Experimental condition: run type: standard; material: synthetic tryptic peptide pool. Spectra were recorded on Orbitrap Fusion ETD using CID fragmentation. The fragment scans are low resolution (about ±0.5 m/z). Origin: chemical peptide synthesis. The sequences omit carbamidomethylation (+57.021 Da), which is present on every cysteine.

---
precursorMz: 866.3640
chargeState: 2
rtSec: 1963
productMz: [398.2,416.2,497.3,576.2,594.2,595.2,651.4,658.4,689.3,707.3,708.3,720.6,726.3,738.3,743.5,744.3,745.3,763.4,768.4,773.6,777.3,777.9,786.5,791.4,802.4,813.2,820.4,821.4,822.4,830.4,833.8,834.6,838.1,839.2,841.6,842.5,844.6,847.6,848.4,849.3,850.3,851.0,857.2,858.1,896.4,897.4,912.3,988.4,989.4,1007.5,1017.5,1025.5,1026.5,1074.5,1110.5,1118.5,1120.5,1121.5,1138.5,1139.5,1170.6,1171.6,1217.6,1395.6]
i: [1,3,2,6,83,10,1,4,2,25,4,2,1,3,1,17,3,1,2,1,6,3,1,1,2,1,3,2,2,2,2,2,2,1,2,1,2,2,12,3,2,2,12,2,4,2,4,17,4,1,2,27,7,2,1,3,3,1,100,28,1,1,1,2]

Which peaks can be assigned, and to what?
[(594.2, "y5+"), (707.3, "y6+"), (820.4, "y7+"), (988.4, "y9+"), (744.3, "b7+"), (912.3, "b9+"), (1025.5, "b10+"), (1138.5, "b11+"), (1395.6, "b13+"), (576.2, "y5-H2O+"), (1120.5, "b11-H2O+"), (857.2, "p-H2O++"), (595.2, "y5+ M+1"), (708.3, "y6+ M+1"), (745.3, "b7+ M+1"), (821.4, "y7+ M+1"), (989.4, "y9+ M+1"), (1026.5, "b10+ M+1"), (1121.5, "b11-H2O+ M+1"), (1139.5, "b11+ M+1")]

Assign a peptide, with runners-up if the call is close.
MDSHSGEPALLPCGTC, 0.99

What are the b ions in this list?
b7, b9, b10, b11 and b13.

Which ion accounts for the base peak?
m/z 1138.5 represents b11+, namely the first 11 residues (MDSHSGEPALL), charge 1+.